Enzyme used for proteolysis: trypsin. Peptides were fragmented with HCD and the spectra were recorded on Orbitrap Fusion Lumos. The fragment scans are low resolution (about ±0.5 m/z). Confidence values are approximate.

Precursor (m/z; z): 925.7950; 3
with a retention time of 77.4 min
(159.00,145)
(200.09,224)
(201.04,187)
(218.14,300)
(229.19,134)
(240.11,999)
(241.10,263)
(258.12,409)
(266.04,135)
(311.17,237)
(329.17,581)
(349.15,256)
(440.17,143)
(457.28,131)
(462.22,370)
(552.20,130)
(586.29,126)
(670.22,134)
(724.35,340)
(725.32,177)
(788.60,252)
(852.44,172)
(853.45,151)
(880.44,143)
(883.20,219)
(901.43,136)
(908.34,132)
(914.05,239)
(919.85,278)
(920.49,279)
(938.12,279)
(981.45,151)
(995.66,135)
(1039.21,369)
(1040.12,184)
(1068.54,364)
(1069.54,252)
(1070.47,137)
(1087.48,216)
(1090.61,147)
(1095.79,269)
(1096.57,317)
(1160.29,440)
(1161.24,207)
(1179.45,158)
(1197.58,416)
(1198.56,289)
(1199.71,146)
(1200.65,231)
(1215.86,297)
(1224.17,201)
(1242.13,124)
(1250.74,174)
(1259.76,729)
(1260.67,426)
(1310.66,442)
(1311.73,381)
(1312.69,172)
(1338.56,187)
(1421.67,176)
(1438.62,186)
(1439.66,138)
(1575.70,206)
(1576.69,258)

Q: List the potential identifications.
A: EKAQELSDWIHQLESEKFDLMAK
Assignment confidence: 99%

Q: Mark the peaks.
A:
mz,ion
159.00,imm. W
200.09,y2-H2O
218.14,y2
229.19,b4++
240.11,b2-H2O
258.12,b2
311.17,b3-H2O
329.17,b3
349.15,y3
440.17,b4-NH3
457.28,b4
462.22,y4
586.29,b5
724.35,y6
725.32,y6 isotope
788.60,y13++
852.44,y7
901.43,b8
919.85,prec-H2O+++
938.12,y15++
981.45,y8
995.66,y16++
1039.21,y17++
1068.54,y9
1069.54,y9 isotope
1087.48,b9
1095.79,y18++
1160.29,y19++
1197.58,y10
1198.56,y10 isotope
1200.65,b10
1224.17,y20++
1250.74,y21-H2O++
1259.76,y21++
1310.66,y11
1311.73,y11 isotope
1421.67,y12-NH3
1438.62,y12
1439.66,y12 isotope
1575.70,y13

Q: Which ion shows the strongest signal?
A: m/z 240.11 is assigned as b2-H2O, that is, the first 2 residues (EK), charge 1+ after loss of water.

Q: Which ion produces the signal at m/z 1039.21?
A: m/z 1039.21: y17++, the last 17 residues (SDWIHQLESEKFDLMAK), charge 2+.